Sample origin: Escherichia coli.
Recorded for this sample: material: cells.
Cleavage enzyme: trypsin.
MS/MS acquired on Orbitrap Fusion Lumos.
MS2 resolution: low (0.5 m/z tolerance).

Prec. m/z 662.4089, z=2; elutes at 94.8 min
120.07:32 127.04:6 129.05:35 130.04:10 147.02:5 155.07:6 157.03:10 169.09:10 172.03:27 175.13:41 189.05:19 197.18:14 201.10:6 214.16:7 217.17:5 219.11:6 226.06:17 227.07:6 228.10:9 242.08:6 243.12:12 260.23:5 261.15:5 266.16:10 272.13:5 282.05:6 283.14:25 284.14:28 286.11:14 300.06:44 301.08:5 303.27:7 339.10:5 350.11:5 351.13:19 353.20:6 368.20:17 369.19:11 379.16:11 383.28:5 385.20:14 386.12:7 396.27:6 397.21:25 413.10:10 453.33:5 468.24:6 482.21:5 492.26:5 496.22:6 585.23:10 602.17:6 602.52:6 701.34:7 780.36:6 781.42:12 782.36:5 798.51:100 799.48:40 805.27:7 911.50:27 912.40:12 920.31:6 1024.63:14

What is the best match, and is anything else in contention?
1. GNQLLPVSLVKR	secure, 99%

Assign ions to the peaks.
155.07 b_2-NH3; 157.03 y_1-H2O; 172.03 b_2; 175.13 y_1; 272.13 a_3; 282.05 b_3-H2O; 283.14 b_3-NH3; 286.11 y_2-NH3; 300.06 b_3; 303.27 y_2; 351.13 y_6^2; 385.20 a_4 or y_3-NH3; 396.27 b_4-NH3; 413.10 b_4; 585.23 y_5-NH3; 701.34 y_6; 780.36 y_7-H2O; 781.42 y_7-NH3 or a_8; 798.51 y_7; 799.48 y_7 isotope; 911.50 y_8; 912.40 y_8 isotope; 1024.63 y_9

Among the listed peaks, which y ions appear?
y1, y2, y6, y7, y8 and y9.

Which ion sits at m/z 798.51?
At m/z 798.51: y_7, corresponding to the last 7 residues (PVSLVKR), charge 1+.

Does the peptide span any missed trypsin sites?
1 missed, following K11.

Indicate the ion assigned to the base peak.
m/z 798.51 is due to y_7, that is, the last 7 residues (PVSLVKR), charge 1+.